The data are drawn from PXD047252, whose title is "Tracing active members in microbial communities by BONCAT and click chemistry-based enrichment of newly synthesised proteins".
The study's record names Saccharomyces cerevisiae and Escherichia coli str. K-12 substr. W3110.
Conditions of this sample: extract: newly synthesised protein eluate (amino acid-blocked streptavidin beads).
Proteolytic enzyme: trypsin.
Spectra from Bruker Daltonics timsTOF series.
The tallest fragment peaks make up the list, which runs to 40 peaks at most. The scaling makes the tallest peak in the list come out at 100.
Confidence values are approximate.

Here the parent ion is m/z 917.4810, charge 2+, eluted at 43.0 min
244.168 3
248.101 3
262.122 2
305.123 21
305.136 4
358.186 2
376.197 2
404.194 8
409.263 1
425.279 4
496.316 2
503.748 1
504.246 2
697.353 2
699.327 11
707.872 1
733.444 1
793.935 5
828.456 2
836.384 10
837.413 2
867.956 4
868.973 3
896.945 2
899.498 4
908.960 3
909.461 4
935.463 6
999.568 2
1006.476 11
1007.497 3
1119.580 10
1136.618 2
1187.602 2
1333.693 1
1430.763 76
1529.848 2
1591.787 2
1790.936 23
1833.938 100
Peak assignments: y2 = 244.17, b2 = 248.10, b3 = 305.12, a4 = 376.20, b4 = 404.19, internal-PTLIA = 496.32, y9^2 = 503.75, y9^2+i = 504.25, b7-H2O = 697.35, y6 = 699.33, y15^2 = 793.94, b8 = 828.46, y7 = 836.38, b9 = 899.50, prec-NH3^2 = 908.96, prec-NH3^2+i = 909.46, y8 = 935.46, y9 = 1006.48, y10 = 1119.58, y12 = 1333.69, y13 = 1430.76, y14 = 1529.85, prec = 1833.94
Leading candidate: (+43.01)-GFGVPTLIAVHPENDPK
Certainty: more likely than not, 80%
Not ruled out: none found
Precursor neutral mass: 1832.947 Da